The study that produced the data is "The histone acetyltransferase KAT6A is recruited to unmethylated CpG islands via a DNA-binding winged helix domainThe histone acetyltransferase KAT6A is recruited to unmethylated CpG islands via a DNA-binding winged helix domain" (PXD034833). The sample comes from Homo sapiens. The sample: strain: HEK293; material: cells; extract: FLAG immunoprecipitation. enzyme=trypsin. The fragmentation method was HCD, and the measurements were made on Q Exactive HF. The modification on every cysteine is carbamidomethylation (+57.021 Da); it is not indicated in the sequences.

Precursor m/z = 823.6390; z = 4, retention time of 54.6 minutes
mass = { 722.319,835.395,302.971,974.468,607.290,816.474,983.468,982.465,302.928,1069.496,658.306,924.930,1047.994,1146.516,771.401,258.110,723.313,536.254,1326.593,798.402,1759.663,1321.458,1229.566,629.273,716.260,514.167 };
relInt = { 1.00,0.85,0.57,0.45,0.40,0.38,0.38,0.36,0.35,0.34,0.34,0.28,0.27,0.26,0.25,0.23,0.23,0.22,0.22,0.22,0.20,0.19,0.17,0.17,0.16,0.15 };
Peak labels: y(4) = 536.254, y(5) = 607.290, y(6) = 722.319, y(7) = 835.395, y(8) = 982.465, y(9) = 1069.496, b(5) = 629.273, b(8) = 983.468, b(11) = 1326.593, y(7)-CH4SO = 771.401, b(16)-H2O(2+) = 924.930, b(17)-H2O(2+) = 974.468, b(20)-H2O(2+) = 1146.516, EQ internal = 258.110
Ranked matches:
- ELEEQPTREDVKEEPGVQESFLDANM[Oxidation]QK (90%)
Modifications: oxidation on M26; Monoisotopic mass: 3290.5249 Da; Error: +0.6 ppm; Intensity explained: 63%; Bond coverage: 9 of 27; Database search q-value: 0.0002; Species: Homo sapiens; Measured neutral mass: 3290.527 Da